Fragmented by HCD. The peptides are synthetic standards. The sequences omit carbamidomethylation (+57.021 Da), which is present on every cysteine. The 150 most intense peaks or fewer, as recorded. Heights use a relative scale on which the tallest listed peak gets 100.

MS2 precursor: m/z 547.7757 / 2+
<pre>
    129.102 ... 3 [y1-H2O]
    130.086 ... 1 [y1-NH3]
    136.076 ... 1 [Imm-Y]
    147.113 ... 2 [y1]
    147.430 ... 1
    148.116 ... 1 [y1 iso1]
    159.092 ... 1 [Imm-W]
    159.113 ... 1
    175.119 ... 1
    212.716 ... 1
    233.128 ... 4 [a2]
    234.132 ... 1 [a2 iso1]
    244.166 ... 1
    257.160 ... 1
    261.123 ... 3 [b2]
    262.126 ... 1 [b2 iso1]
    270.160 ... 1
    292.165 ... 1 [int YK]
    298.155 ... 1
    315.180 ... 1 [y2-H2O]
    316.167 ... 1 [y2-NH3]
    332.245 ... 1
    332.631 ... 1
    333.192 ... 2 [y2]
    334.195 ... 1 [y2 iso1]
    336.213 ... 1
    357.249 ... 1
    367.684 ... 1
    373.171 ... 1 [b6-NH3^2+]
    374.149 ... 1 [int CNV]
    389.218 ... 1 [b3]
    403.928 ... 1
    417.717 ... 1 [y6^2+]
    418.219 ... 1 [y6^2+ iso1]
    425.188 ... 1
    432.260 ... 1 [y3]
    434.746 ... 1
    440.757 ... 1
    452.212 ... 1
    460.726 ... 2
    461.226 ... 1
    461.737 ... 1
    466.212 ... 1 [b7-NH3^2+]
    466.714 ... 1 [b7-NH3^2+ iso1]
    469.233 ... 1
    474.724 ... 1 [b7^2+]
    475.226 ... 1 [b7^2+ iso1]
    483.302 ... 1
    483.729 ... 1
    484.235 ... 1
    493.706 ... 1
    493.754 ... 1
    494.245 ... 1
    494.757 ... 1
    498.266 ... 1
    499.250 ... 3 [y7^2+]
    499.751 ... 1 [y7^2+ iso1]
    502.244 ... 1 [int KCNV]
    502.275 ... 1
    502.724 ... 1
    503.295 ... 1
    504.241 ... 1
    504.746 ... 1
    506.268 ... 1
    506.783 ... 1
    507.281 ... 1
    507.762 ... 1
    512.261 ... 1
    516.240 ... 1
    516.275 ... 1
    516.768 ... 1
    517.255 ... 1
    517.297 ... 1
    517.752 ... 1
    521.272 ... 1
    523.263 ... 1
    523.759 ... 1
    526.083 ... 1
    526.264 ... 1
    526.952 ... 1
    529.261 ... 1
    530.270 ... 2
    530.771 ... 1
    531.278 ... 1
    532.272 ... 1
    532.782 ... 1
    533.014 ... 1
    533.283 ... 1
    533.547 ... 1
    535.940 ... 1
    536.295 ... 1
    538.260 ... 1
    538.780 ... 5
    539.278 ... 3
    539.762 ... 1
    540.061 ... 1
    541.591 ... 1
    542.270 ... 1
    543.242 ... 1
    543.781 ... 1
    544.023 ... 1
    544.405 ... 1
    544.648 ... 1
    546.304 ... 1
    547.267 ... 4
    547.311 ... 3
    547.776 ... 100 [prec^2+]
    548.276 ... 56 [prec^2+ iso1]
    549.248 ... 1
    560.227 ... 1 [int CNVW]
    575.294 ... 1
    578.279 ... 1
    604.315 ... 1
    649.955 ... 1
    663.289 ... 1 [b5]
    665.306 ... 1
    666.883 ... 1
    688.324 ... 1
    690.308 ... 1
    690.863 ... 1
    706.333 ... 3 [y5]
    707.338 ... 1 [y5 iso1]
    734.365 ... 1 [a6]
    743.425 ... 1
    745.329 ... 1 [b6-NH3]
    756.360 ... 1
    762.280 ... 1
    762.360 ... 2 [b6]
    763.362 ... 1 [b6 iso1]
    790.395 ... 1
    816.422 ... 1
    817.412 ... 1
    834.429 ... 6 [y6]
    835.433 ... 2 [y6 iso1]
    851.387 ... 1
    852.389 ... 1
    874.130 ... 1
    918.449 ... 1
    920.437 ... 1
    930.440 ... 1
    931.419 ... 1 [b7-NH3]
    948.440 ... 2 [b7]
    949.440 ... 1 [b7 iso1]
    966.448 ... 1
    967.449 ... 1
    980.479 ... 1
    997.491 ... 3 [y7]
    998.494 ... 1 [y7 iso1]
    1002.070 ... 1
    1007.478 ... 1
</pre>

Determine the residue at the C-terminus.
K (lysine).

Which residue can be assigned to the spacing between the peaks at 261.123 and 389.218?
The interval measures 128.095 and matches lysine (K), residue mass 128.095.

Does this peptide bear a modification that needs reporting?
No, nothing to report.

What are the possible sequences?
{"PYKCNVWK": "high"}